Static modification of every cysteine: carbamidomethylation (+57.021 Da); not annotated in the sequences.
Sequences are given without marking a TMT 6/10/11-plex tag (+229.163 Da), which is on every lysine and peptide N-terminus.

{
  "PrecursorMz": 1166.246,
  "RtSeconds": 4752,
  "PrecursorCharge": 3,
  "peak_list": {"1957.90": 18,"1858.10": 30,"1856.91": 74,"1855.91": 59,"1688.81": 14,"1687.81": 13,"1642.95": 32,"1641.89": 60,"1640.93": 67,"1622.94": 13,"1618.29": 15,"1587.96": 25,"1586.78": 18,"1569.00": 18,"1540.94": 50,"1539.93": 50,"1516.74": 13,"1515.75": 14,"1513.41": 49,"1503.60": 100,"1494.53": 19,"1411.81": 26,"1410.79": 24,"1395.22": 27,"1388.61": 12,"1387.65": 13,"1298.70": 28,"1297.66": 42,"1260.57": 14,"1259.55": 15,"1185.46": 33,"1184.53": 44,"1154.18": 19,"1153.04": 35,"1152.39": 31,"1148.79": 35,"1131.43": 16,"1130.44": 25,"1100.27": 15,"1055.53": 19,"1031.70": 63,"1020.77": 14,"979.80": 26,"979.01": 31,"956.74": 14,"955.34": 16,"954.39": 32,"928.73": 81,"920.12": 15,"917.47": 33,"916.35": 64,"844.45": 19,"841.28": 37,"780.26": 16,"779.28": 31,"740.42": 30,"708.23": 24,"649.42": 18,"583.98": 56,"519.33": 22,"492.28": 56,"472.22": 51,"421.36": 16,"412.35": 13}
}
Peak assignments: 421.36 b6(2+), 472.22 b2, 492.28 y4, 649.42 b10(2+), 708.23 y6, 740.42 b5, 779.28 y7, 780.26 y7 isotope, 841.28 b6, 844.45 y15(2+), 916.35 y8, 917.47 y8 isotope, 928.73 y17(2+), 954.39 b7, 955.34 b7 isotope, 979.01 y18(2+), 1031.70 y9, 1055.53 b8, 1100.27 y20(2+), 1130.44 y10, 1131.43 y10 isotope, 1184.53 b9, 1185.46 b9 isotope, 1259.55 y11, 1260.57 y11 isotope, 1297.66 b10, 1298.70 b10 isotope, 1387.65 y12, 1388.61 y12 isotope, 1410.79 b11, 1411.81 b11 isotope, 1515.75 y13, 1516.74 y13 isotope, 1539.93 b12, 1540.94 b12 isotope, 1586.78 y14, 1622.94 b13-H2O, 1640.93 b13, 1641.89 b13 isotope, 1687.81 y15, 1688.81 y15 isotope, 1855.91 y17, 1856.91 y17 isotope
Peptide call: NQPGNTLTEILETPATAQQEVDHATDMVSR picked at isotope +1, 70% / NQPGNTLTEILETPATAQ[+0.9840]QEVDHATDMVSR, 10% / NQPGNTLTEILETPATAQQ[+0.9840]EVDHATDMVSR, 5%
Protein's organism: Homo sapiens
Precursor neutral mass: 3495.716 Da (M+1 peak)

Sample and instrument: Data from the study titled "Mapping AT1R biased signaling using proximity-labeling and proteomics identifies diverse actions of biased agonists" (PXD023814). Sample: Homo sapiens. Experimental condition: material: cells (streptavidin-enriched proximity-labeled proteins); genotype: doxycycline-inducible AT1R-APEX overexpression; extract: biotin-streptavidin enrichment; method: TMT multiplexed labeling, Orbitrap. Digest: trypsin. The data were collected using CID fragmentation. Expect fragment mass errors of up to 0.5 m/z.